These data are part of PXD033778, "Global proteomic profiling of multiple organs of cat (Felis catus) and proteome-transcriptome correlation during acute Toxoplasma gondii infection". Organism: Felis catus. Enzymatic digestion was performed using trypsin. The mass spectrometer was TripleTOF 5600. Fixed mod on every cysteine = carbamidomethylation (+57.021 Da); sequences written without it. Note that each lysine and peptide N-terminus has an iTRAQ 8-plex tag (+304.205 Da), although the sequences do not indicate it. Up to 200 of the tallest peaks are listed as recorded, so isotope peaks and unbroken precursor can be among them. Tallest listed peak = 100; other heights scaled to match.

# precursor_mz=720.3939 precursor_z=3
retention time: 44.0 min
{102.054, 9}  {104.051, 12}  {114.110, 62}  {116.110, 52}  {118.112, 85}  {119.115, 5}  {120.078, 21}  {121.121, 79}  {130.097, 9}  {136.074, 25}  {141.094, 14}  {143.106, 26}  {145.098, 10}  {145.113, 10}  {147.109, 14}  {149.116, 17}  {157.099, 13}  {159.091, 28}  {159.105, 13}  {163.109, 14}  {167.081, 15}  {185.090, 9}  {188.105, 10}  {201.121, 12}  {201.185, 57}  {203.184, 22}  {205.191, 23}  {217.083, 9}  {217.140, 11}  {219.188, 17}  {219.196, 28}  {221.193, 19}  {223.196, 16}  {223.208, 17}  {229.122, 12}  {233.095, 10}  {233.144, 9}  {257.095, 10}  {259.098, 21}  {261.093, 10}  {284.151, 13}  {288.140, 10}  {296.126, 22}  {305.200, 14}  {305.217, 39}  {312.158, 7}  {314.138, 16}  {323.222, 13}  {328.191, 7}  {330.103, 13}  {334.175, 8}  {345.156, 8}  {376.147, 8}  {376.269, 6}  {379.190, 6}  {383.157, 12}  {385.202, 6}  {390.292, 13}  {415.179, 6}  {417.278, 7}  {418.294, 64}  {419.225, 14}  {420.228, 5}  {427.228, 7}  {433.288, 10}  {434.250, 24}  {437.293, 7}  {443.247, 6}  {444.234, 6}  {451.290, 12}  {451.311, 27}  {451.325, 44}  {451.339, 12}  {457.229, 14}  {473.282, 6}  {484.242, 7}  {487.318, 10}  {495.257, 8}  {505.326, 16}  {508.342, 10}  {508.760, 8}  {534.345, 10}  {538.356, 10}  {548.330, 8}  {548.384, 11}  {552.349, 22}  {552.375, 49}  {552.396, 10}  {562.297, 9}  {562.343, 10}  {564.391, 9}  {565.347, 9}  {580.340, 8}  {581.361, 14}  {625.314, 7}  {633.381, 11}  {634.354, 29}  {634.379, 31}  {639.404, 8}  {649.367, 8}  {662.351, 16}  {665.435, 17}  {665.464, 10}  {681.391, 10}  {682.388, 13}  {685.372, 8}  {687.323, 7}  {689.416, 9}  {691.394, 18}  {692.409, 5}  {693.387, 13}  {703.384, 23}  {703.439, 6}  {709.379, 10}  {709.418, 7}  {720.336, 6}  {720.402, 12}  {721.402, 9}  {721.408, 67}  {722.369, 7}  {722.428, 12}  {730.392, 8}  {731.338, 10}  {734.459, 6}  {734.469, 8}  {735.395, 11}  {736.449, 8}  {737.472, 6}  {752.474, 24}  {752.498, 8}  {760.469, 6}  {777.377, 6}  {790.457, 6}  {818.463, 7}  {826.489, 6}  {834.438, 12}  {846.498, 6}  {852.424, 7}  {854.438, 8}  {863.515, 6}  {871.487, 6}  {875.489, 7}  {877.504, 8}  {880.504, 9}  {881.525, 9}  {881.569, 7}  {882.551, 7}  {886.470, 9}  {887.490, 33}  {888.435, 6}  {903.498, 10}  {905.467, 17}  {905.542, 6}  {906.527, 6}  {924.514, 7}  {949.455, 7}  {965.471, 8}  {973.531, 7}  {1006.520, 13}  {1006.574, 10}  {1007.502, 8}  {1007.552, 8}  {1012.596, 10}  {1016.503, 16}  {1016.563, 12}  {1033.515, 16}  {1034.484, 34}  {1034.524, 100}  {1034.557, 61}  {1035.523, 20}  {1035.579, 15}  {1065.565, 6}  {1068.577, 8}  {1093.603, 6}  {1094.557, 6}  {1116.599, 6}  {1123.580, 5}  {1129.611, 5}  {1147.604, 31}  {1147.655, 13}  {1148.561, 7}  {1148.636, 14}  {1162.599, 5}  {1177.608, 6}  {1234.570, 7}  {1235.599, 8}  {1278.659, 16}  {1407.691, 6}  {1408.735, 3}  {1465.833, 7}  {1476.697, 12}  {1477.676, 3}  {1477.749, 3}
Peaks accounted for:
mz,ion
451.325,y1 +K
552.375,y2 +T
665.435,y3 +L
752.474,y4 +S
881.525,y5 +E
418.294,b1 +I
505.326,b2 +S
634.379,b3 +E
818.463,b5 +SP
905.467,b6 +S
1034.524,b7 +E
1147.604,b8 +I
1278.659,b9 +M
1407.691,b10 +E
534.345,y2-H2O
734.469,y4-H2O
863.515,y5-H2O
662.351,y9-H2O^2
487.318,b2-H2O
703.384,b4-H2O
887.490,b6-H2O
1016.503,b7-H2O
1129.611,b8-H2O
1476.697,b11-H2O
390.292,a1
790.457,a5
102.054,immonium E
104.051,immonium M
114.110,tag reporter
116.110,tag reporter
118.112,tag reporter
119.115,tag reporter
121.121,tag reporter
1035.523,b7 13C
Candidate sequences:
  ISESPSEIMESLTK, 0.99
Modifications: only the fixed ones
Theoretical neutral mass: 2158.1653 Da
Mass error: -2.5 ppm
Share of listed intensity explained: 33%
Protein: HECT-type E3 ubiquitin transferase (HUWE1, A0ABI7WBH8)
Position in protein: 232-245
Taxon: Felis catus
Residues whose order the peaks leave open: S4-P5